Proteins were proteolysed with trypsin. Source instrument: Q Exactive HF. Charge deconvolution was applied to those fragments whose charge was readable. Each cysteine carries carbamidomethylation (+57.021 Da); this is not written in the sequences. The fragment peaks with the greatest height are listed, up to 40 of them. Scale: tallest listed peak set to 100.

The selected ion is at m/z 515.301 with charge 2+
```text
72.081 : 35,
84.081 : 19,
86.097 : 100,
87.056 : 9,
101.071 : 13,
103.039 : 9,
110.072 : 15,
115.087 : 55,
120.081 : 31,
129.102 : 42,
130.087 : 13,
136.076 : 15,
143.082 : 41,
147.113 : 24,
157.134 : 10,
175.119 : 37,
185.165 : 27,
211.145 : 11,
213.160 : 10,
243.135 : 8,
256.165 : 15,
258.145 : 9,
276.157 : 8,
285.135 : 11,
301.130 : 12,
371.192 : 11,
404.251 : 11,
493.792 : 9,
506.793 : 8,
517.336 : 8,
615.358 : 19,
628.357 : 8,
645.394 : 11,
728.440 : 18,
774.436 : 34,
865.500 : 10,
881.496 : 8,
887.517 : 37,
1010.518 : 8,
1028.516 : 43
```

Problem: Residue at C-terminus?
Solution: K = lysine.

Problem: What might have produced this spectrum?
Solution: [Carbamyl]-VIEQLKEK
ID confidence: 90%

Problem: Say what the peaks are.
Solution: 72.081 [Imm-V], 84.081 [Imm-K-17], 86.097 [Imm-L/I], 101.071 [Imm-Q], 115.087 [a1], 129.102 [y1-18], 130.087 [y1-17], 143.082 [b1], 147.113 [y1], 243.135 [IE internal], 256.165 [b2], 258.145 [y2-18], 276.157 [y2], 371.192 [IEQ internal], 404.251 [y3], 506.793 [precursor-17^2+], 517.336 [y4], 645.394 [y5], 774.436 [y6], 887.517 [y7]

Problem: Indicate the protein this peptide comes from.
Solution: Valine--tRNA ligase, mitochondrial (VAS1, P07806, Saccharomyces cerevisiae), residues 486 to 493.

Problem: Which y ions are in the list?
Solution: y1, y2, y3, y4, y5, y6 and y7.